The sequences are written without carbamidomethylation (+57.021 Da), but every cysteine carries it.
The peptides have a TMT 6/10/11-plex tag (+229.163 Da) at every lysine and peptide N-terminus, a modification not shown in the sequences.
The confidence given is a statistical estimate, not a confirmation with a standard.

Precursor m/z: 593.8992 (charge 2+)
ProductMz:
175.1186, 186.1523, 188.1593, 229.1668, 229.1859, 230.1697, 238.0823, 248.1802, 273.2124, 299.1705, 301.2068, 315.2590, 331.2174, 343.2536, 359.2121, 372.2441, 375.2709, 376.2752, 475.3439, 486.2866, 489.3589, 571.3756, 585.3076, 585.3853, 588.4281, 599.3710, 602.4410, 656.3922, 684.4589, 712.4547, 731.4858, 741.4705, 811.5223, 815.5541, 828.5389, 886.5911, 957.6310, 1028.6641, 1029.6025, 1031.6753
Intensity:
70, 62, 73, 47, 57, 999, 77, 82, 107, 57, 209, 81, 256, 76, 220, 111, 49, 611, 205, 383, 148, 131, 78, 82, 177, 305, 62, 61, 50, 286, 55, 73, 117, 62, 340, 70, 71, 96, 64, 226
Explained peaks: 230.1697 (tag ion); 273.2124 (a1); 299.1705 (internal ANI); 301.2068 (b1); 372.2441 (b2); 376.2752 (y1); 475.3439 (y2); 486.2866 (b3); 571.3756 (a4); 585.3853 (precursor-NH3^2); 588.4281 (y3); 599.3710 (b4); 684.4589 (a5); 712.4547 (b5); 811.5223 (b6); 815.5541 (y5); 886.5911 (y6)
Peptide: AANIIVK, probability 99%
PTMs: only the fixed ones
Mass error: -1.0 ppm
Backbone bonds with an ion: 6 of 6
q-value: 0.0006
Observed mass: 1185.784 Da
Residues whose order the peaks leave open: none

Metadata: The digesting enzyme was trypsin. Run on Orbitrap Fusion Lumos.